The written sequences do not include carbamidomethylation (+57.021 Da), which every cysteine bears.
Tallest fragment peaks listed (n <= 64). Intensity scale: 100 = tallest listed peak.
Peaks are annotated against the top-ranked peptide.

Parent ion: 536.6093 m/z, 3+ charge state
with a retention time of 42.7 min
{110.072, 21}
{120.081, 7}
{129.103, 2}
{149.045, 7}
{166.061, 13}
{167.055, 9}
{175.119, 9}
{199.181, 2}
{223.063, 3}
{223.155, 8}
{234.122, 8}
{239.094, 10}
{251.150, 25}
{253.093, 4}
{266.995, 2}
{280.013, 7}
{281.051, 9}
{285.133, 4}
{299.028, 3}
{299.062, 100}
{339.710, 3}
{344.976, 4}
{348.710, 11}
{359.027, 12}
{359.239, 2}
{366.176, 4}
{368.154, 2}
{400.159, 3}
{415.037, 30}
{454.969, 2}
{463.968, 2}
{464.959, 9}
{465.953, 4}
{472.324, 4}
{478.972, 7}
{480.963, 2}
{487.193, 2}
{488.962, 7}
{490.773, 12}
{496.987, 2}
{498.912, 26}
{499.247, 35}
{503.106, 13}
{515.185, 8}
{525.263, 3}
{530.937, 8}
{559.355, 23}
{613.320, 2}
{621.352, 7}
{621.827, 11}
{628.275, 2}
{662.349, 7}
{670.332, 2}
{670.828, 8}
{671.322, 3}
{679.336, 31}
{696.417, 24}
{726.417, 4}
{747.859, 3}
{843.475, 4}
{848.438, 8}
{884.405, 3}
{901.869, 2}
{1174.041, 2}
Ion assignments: 110.07 [Imm-H]; 120.08 [Imm-F]; 175.12 [y1]; 223.16 [a2]; 251.15 [b2]; 339.71 [y6-H2O++]; 348.71 [y6++]; 359.24 [y3]; 366.18 [b3]; 400.16 [internal-HDF]; 472.32 [y4]; 490.77 [y8++]; 498.91 [y12+++]; 499.25 [y12+++ iso1]; 515.19 [internal-HDFD]; 530.94 [precursor-NH3+++]; 559.36 [y5]; 621.83 [y10++]; 628.28 [b5]; 670.33 [y11-H2O++]; 670.83 [y11-NH3++]; 679.34 [y11++]; 696.42 [y6]; 747.86 [y12++]; 843.48 [y7]
Best candidate: LHDFDHFHSLAIR 99%
Molecular formula: C74H106N22O19
Precursor mass error: +3.5 ppm
Protein match: RNA 5'-monophosphate methyltransferase (BCDIN3D, Q7Z5W3)
Protein positions: 215-227
Protein's organism: Homo sapiens
Precursor neutral mass: 1606.806 Da
Residues the ladder does not order: F4-D5, A11-I12

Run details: Sample: Homo sapiens. Fragmentation | HCD.